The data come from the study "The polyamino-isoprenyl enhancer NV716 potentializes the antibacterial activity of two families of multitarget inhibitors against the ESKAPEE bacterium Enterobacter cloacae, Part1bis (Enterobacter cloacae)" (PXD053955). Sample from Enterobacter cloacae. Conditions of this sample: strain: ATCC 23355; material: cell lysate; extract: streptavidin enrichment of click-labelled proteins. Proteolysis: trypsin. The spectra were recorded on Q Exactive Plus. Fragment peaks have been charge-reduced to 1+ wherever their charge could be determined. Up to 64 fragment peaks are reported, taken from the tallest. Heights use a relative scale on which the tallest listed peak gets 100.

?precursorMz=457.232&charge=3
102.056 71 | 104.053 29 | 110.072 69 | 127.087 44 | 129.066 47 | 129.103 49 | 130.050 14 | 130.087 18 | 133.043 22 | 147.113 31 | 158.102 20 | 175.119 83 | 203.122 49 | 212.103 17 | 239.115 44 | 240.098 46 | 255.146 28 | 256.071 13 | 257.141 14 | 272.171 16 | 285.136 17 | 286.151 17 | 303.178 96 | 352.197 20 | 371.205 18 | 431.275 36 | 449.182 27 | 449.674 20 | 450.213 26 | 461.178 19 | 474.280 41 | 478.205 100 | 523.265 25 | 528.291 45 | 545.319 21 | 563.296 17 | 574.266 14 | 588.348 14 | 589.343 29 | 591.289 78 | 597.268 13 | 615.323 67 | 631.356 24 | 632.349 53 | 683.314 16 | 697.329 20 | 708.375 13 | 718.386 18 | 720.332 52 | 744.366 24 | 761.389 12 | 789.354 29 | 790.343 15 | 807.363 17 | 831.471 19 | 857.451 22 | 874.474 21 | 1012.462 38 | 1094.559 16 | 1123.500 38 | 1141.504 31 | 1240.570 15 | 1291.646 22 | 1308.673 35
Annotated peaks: 175.119 y1 +R, 303.178 y2 +Q, 474.280 y3 +K(carb), 545.319 y4 +A, 632.349 y5 +S, 761.389 y6 +E, 874.474 y7 +L, 286.151 y2-NH3, 528.291 y4-NH3, 615.323 y5-NH3, 744.366 y6-NH3, 857.451 y7-NH3, 240.098 b2-H2O, 478.205 b4-H2O, 591.289 b5-H2O, 720.332 b6-H2O, 807.363 b7-H2O, 102.056 a1, 239.115 int(TH), 352.197 int(THL), 371.205 int(AK(carb)Q), 110.072 imm(H)
Peptide: EQTHLESAK(carb)QR
Conf.: very likely, 90%
Other possibilities: none
Elemental formula: C55H92N20O21; Calculated monoisotopic mass: 1368.6746 Da; Matched intensity: 50%; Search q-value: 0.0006; Observed mass: 1368.674 Da; Residues the ladder does not order: E1-H4